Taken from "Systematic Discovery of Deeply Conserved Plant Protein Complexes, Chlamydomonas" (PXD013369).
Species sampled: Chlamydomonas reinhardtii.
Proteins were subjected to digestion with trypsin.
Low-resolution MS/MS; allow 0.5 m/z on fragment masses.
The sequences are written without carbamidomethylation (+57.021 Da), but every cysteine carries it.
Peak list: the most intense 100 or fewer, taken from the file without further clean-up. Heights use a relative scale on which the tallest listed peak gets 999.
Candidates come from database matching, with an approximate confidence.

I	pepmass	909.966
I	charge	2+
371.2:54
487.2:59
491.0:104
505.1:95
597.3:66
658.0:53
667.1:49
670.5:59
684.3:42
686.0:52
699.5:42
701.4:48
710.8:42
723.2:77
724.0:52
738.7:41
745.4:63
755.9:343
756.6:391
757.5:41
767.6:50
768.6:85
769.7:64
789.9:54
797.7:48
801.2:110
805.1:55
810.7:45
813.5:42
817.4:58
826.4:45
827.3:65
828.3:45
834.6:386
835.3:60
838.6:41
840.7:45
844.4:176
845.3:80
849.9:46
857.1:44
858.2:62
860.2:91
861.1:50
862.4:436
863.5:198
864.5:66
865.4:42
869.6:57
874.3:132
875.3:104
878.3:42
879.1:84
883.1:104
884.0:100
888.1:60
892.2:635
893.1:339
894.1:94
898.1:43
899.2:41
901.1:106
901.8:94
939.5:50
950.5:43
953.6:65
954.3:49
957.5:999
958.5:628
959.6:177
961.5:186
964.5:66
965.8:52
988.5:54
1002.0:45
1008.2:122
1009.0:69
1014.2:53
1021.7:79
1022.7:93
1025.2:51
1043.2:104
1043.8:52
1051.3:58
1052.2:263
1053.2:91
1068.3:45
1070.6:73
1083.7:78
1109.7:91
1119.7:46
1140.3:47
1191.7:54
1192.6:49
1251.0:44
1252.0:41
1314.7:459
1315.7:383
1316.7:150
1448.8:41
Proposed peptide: VSCSAPFLPPGTAYPVR
Certainty: 90%
Alternative assignments: -
Modified residues: only the fixed ones | Formula: C83H127N21O23S | Backbone bonds with an ion: 4 of 16 | From protein: Fibrocystin-L (CHLRE_07g340450v5, A0A2K3DKH4) | Organism: Chlamydomonas reinhardtii | Precursor neutral mass: 1817.917 Da | Order not shown by the fragments: V1-A5, P6-F7, P9-Y14, P15-R17
Assigned peaks: 371.2 y3 | 957.5 y9 | 1070.6 y10 | 1314.7 y12 | 505.1 b5 | 862.4 b8 | 1448.8 b14 | 745.4 y7-H2O | 939.5 y9-H2O | 487.2 b5-H2O | 844.4 b8-H2O | 860.2 y8 or y16++ | 901.1 precursor-H2O++ | 901.8 precursor-NH3++ | 845.3 b8-H2O 13C | 863.5 b8 13C | 958.5 y9 13C | 1315.7 y12 13C